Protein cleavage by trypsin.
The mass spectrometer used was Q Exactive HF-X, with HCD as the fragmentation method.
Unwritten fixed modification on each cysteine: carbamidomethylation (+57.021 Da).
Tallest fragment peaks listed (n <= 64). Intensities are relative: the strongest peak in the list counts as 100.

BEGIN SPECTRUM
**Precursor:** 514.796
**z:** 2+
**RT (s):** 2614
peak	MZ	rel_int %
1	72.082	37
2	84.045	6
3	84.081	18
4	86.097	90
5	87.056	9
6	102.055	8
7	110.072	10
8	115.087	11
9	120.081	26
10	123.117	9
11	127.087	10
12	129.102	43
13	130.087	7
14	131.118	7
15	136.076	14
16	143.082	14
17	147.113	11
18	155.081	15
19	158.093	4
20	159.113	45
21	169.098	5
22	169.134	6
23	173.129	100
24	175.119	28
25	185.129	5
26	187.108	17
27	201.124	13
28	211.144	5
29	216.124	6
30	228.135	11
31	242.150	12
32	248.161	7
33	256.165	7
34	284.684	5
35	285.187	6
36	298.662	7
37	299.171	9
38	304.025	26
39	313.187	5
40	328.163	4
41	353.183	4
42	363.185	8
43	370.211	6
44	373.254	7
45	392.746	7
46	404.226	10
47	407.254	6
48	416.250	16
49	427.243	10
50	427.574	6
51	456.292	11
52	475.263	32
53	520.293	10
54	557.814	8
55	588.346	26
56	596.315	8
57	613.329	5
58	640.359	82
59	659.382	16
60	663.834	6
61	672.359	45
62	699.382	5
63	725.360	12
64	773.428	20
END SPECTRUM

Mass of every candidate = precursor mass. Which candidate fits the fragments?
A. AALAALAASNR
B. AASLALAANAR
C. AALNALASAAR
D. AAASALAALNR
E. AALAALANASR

C

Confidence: secure
Fragment ions: immonium L/I (86.097); immonium N (87.056); a2 (115.087); b2 (143.082); y1-NH3 (158.093); y1 (175.119); b3 (256.165); int(ALN) (299.171); b4-NH3 (353.183); b4 (370.211); y4 (404.226); y5 (475.263); y6 (588.346); y7 (659.382); y8 (773.428)